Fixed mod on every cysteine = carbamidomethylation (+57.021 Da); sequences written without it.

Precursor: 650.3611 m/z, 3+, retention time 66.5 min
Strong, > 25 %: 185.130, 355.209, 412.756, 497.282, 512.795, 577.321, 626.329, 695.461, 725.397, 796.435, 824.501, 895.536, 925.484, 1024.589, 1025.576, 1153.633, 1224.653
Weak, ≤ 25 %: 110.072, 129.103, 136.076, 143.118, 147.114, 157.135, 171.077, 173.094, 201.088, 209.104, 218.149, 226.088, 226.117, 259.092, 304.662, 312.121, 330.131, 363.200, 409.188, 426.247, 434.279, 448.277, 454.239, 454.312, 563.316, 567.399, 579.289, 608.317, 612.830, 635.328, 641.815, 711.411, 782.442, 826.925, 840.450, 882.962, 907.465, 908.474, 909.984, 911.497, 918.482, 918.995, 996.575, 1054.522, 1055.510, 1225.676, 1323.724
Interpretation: LAIRLQEAEEAVEAAHAK (confidence 90%)
Elemental formula: C84H141N25O28
Calculated monoisotopic mass: 1948.0378 Da
Intensity explained: 80%
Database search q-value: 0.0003
Protein: LOW QUALITY PROTEIN: myosin-7B (MYH7B, A0ABM5G4M9)
Taxon: Pogona vitticeps
Order taken from the database: I3-R4
Fragment ions:
110.072	imm. H
129.103	y1-H2O
147.114	y1
157.135	a2
173.094	internal EA-CO
185.130	b2
201.088	internal EA
209.104	internal AH
218.149	y2
259.092	internal EE
304.662	y6-H2O(2+)
312.121	internal EAE-H2O
330.131	internal EAE
355.209	y3
363.200	y7(2+)
412.756	b7(2+)
426.247	y4
448.277	b8(2+)
454.239	y9-H2O(2+)
454.312	b4
497.282	y5
512.795	b9(2+)
567.399	b5
577.321	b10(2+)
608.317	y6-H2O
612.830	b11(2+)
626.329	y6
695.461	b6
725.397	y7
796.435	y8
824.501	b7
882.962	y16(2+)
895.536	b8
907.465	y9-H2O
909.984	y17-NH3(2+)
918.482	y17(2+)
925.484	y9
1024.589	b9
1054.522	y10
1153.633	b10
1224.653	b11
1323.724	b12

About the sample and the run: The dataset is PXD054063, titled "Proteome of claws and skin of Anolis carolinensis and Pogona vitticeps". The study's record names Anolis carolinensis and Pogona vitticeps. The sample: material: back skin. For digestion, trypsin was used. The measurements used Orbitrap Exploris 480 as the mass spectrometer and HCD for fragmentation.